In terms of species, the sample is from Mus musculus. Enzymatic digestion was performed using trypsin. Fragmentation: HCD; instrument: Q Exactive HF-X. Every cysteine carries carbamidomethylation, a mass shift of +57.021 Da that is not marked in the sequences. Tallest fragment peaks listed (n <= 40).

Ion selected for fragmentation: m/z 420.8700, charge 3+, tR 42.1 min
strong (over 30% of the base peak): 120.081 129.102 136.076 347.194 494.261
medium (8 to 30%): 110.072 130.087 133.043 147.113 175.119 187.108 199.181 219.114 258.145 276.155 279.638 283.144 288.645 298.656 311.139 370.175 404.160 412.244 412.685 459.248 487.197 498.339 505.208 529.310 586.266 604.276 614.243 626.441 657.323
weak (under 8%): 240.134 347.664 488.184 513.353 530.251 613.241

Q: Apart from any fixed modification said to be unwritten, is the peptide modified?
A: No, none to report.

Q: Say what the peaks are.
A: 136.076 [imm. Y]; 120.081 [imm. F]; 494.261 [y4]; 347.194 [y3]; 129.102 [y1-H2O]; 147.113 [y1]; 657.323 [y5]; 258.145 [y2-H2O]; 276.155 [y2]; 283.144 [int(YF-CO)]; 604.276 [b5]; 505.208 [b4]; 130.087 [y1-NH3]; 586.266 [b5-H2O]; 487.197 [b4-H2O]; 219.114 [int(FA)]; 133.043 [a1]; 404.160 [b3]; 311.139 [int(YF)]; 488.184 [b4-NH3]

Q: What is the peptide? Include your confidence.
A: CDKTVYFAEK [confident]

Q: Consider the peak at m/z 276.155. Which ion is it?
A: What appears at m/z 276.155 is y2, namely the last 2 residues (EK), charge 1+.

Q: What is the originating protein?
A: Cysteine-rich protein 2 (Crip2, Q9DCT8), residues 8 to 17.